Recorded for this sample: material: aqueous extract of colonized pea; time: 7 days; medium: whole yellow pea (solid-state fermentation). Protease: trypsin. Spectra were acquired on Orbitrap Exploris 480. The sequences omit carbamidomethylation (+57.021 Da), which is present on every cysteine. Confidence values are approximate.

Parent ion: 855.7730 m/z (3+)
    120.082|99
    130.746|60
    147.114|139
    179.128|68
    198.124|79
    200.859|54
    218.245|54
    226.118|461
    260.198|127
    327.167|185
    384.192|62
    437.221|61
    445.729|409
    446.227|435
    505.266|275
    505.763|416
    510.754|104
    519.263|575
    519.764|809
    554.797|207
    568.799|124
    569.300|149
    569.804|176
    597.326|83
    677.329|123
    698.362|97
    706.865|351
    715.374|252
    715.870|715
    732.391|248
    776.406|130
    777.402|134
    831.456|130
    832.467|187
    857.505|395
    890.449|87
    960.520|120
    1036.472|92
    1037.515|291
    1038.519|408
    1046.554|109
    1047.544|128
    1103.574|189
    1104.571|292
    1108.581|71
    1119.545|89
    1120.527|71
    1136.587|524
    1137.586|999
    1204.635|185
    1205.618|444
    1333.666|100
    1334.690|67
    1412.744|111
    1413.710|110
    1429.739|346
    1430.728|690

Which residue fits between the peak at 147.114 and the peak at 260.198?
Spacing 113.084 -> leucine or isoleucine (L/I), residue mass 113.084.

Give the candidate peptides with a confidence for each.
PGSAQVHVNFVPQTGSQVTNQEIK
P(correct): 98%
Competing matches: n/a

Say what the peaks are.
519.263 b10(2+)
1136.587 b11
446.227 b9(2+) iso1
445.729 b9(2+)
706.865 y13-NH3(2+)
1429.739 y13
1037.515 b10
715.374 y13(2+)
732.391 y6
1103.574 y10
327.167 PQT internal
569.804 b11(2+) iso2
569.300 b11(2+) iso1
147.114 y1
776.406 b8
831.456 y7
260.198 y2
568.799 b11(2+)
1046.554 y9
510.754 b10-NH3(2+)
120.082 imm F
890.449 b9
384.192 PQTG internal
437.221 b9-NH3(2+)

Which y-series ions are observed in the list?
y1, y2, y6, y7, y9, y10 and y13.

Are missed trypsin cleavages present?
The peptide contains none.

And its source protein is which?
DNA, SC005 (AO090005000254, Q2USX2, Aspergillus oryzae), residues 516 to 539.

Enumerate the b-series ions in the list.
b8, b9, b10 and b11.